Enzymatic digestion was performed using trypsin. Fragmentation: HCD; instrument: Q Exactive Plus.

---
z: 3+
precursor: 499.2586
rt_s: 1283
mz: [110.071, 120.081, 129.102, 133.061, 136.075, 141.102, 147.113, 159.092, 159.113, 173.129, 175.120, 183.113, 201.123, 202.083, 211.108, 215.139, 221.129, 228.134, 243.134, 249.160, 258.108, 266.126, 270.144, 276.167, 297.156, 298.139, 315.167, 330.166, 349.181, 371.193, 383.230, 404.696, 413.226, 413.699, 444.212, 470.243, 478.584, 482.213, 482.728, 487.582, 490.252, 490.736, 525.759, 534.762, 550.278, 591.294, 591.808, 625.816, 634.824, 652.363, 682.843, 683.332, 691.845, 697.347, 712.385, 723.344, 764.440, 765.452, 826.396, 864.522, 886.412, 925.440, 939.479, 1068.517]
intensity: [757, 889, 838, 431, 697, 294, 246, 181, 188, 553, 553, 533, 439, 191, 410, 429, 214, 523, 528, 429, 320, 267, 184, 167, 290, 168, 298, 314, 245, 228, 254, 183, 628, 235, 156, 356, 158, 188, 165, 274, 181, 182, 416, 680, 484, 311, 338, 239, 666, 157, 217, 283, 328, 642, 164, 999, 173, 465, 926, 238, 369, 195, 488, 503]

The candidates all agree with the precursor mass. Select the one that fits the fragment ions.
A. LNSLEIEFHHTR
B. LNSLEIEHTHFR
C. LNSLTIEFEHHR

A, which is LNSLEIEFHHTR. b and y ions that find a matching peak: 16 for A, 13 for B and 7 for C.

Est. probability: 99%
Peaks accounted for: Imm-H (110.071), Imm-F (120.081), internal SL-CO (173.129), y1 (175.120), internal SL-H2O (183.113), internal SL (201.123), internal NS (202.083), b2-NH3 (211.108), internal LE-CO (215.139), b2 (228.134), internal LE (243.134), y2 (276.167), b3-H2O (297.156), b3-NH3 (298.139), b3 (315.167), internal SLE (330.166), y5^2+ (349.181), y6-H2O^2+ (404.696), y3 (413.226), y6^2+ (413.699), internal NSLE (444.212), y7^2+ (470.243), y8-H2O^2+ (525.759), y8^2+ (534.762), y4 (550.278), y10-H2O^2+ (625.816), y10^2+ (634.824), b6-H2O (652.363), y11-H2O^2+ (682.843), y11-NH3^2+ (683.332), y11^2+ (691.845), y5 (697.347), y6 (826.396), y7 (939.479), y8 (1068.517)